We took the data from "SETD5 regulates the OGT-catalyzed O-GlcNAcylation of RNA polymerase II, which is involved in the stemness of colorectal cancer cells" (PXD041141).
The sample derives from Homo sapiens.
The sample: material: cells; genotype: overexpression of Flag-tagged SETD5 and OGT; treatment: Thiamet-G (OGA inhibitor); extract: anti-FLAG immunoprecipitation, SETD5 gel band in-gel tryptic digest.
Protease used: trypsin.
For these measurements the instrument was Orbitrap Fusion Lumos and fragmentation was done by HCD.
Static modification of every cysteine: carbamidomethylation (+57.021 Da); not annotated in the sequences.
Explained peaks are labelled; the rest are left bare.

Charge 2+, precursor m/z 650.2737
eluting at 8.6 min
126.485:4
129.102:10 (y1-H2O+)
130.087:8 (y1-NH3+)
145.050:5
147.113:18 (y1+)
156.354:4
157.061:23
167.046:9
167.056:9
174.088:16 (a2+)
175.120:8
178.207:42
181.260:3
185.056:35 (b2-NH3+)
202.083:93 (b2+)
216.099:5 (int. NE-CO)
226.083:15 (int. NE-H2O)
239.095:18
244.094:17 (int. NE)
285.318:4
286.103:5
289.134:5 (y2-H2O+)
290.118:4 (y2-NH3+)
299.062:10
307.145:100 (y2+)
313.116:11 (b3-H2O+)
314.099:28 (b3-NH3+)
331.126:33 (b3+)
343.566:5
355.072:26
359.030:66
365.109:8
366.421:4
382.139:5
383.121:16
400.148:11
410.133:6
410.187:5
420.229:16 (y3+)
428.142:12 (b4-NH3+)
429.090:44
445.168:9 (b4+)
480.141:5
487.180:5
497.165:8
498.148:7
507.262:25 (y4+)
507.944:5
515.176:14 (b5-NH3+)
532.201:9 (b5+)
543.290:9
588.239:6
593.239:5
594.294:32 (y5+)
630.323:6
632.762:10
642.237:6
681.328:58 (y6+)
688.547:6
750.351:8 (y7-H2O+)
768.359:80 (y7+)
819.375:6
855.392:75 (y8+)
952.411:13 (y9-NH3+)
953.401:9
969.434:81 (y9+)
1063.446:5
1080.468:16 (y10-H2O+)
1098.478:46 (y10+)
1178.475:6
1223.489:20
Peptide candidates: {"SNENSSSSSICK": 0.90}
Mods: only the fixed ones
Calculated mass: 1298.5409 Da
Intensity explained: 66%
Organism: Homo sapiens
Measured neutral mass: 1298.533 Da
Stretches of unproven order: S1-N2